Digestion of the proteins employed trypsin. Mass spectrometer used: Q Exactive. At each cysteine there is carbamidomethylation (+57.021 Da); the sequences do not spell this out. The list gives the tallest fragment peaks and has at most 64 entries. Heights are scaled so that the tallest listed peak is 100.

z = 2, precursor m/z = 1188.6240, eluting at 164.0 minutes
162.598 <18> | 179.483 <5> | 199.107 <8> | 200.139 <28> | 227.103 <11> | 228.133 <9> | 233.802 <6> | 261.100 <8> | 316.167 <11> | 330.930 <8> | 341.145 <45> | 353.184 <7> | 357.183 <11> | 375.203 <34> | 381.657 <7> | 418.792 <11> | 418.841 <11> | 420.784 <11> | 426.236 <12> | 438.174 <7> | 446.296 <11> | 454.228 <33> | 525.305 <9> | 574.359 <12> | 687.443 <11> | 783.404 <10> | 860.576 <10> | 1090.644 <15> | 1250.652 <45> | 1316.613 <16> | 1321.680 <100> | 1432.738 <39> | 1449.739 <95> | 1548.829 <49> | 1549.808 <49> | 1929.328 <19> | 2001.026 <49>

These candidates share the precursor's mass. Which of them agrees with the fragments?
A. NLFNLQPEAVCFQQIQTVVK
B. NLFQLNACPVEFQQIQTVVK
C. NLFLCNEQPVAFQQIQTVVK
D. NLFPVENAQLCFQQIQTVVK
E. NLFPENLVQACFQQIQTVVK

E, i.e. NLFPENLVQACFQQIQTVVK. Matches (b and y ions) = 8 for A, 6 for B, 6 for C, 7 for D and 10 for E.

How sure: confident
Fragment ions:
1321.680	y11
1449.739	y12
1548.829	y13
341.145	int(PEN)
1250.652	y10
1432.738	y12-NH3
375.203	b3
454.228	int(PENL)
200.139	a2
1090.644	y9
574.359	y5
446.296	y4
227.103	int(PE)
687.443	y6
228.133	b2
199.107	int(PE-CO)